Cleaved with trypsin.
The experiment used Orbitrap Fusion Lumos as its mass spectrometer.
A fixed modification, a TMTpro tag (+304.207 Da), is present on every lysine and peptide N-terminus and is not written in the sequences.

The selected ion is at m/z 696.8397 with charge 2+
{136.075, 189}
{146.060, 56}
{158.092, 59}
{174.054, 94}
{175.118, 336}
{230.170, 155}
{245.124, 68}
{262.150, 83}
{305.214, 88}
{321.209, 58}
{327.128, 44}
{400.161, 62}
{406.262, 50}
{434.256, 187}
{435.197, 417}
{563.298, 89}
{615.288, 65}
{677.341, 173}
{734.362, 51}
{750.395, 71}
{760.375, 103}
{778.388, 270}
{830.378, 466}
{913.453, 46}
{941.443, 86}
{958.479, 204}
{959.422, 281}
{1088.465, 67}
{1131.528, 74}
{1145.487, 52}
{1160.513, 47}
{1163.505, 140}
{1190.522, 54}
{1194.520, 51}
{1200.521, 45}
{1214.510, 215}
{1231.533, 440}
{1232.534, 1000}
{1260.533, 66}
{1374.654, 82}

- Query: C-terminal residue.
  That is arginine (R).

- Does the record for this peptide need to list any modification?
  Yes, this peptide carries oxidation to kynurenine on W7.

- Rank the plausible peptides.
  EEGGTYW[Trp->Kynurenin]SR
Probability: 90%
Next best: n/a

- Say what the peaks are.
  {"Y immonium": 136.075, "y1-NH3": 158.092, "y1": 175.118, "y2-NH3": 245.124, "y2": 262.150, "tag ion": 305.214, "a1": 406.262, "b1": 434.256, "y3-NH3": 435.197, "b2": 563.298, "y4": 615.288, "b4": 677.341, "a5": 750.395, "b5-H2O": 760.375, "b5": 778.388, "y7": 830.378, "a6": 913.453, "b6": 941.443, "y8": 959.422, "b7": 1131.528}